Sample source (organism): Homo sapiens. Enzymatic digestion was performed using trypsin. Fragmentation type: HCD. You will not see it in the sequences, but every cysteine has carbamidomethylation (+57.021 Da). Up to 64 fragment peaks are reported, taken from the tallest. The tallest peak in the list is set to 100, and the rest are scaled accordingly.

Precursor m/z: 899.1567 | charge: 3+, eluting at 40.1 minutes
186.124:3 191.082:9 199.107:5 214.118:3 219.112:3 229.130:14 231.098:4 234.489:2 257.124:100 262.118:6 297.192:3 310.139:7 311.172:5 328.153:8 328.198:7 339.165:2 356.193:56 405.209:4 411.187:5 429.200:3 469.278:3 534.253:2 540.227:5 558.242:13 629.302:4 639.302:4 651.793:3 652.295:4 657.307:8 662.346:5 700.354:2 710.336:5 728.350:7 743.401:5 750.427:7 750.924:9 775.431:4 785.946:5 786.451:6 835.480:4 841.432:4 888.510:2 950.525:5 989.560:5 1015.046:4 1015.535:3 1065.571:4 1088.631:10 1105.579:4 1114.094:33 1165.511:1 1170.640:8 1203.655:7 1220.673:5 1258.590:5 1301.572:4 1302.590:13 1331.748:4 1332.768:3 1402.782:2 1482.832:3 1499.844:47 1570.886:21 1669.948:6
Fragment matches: 405.21 -> y3 +TER, 534.25 -> y4 +E, 662.35 -> y5 +K, 775.43 -> y6 +L, 888.51 -> y7 +L, 989.56 -> y8 +T, 1088.63 -> y9 +V, 1203.66 -> y10 +D, 1331.75 -> y11 +K, 1402.78 -> y12 +A, 1499.84 -> y13 +P, 750.43 -> y13^2, 1570.89 -> y14 +A, 785.95 -> y14^2, 1669.95 -> y15 +V, 835.48 -> y15^2, 950.53 -> y17^2 +TE, 1015.05 -> y18^2 +E, 1065.57 -> y19^2 +T, 1114.09 -> y20^2 +P, 1170.64 -> y21^2 +L, 257.12 -> b2 +[Carbamyl]-NV, 356.19 -> b3 +V, 469.28 -> b4 +L, 1482.83 -> y13-NH3, 1105.58 -> y20-NH3^2, 339.17 -> b3-NH3, 229.13 -> a2, 328.20 -> a3, 199.11 -> internal-PT, 231.10 -> internal-TE, 297.19 -> internal-PAK, 310.14 -> internal-PTE-H2O, 328.15 -> internal-PTE, 429.20 -> internal-PTET, 558.24 -> internal-PTETE, 657.31 -> internal-PTETEV, 750.92 -> y13^2 iso1, 786.45 -> y14^2 iso1
Top candidate: [Carbamyl]-NVVLPTETEVAPAKDVTLLKETER
Est. probability: 0.99
Chemical formula: C117H199N31O41 | Calculated mass: 2694.4440 Da | Matched intensity: 80% | Bonds covered: 19 of 23 | Protein: Microtubule-associated protein 4 (MAP4, P27816) | Precursor neutral mass: 2694.448 Da